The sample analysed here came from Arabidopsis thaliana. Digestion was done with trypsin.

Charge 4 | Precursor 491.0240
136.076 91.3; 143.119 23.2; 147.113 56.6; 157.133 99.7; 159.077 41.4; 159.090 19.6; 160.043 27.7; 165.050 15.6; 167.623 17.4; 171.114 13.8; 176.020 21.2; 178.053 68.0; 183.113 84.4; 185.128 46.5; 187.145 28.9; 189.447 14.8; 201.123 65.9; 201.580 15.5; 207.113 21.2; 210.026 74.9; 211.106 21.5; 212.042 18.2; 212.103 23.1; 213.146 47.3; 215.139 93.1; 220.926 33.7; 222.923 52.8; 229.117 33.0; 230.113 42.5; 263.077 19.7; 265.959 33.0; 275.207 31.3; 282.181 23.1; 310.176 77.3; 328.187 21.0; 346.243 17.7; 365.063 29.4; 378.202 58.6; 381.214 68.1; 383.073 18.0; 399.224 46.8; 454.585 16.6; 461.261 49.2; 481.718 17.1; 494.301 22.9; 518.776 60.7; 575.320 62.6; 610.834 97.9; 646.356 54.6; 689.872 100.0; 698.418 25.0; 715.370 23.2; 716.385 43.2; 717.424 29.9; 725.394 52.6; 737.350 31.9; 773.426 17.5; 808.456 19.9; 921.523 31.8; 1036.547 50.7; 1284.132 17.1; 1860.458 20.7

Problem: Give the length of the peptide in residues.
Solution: 19 residues long.

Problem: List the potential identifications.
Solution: EVVAIASAALDGFKNEAKK
Confidence: 0.99
Runners-up: none

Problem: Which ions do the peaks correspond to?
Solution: 143.12 (internal-VA-CO) | 147.11 (y1) | 157.13 (internal-AI-CO) | 159.08 (internal-AS) | 171.11 (internal-VA) | 185.13 (internal-AI) | 201.12 (a2) | 211.11 (b2-H2O) | 212.10 (internal-ASA-H2O) | 229.12 (b2) | 230.11 (internal-ASA) | 275.21 (y2) | 310.18 (b3-H2O) | 328.19 (b3) | 346.24 (y3) | 381.21 (b4-H2O) | 399.22 (b4) | 461.26 (y8(2+)) | 494.30 (b5-H2O) | 518.78 (y9(2+)) | 575.32 (y10(2+)) | 610.83 (y11(2+)) | 646.36 (y12(2+)) | 689.87 (y13(2+)) | 716.39 (y14-H2O(2+)) | 717.42 (y6) | 725.39 (y14(2+)) | 773.43 (y15-NH3(2+)) | 808.46 (y16-H2O(2+)) | 921.52 (y8) | 1036.55 (y9)

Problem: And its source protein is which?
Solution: Dynamin-2A (DRP2A, Q9SE83), residues 459 to 477; it is shared, with other genes numbering 7.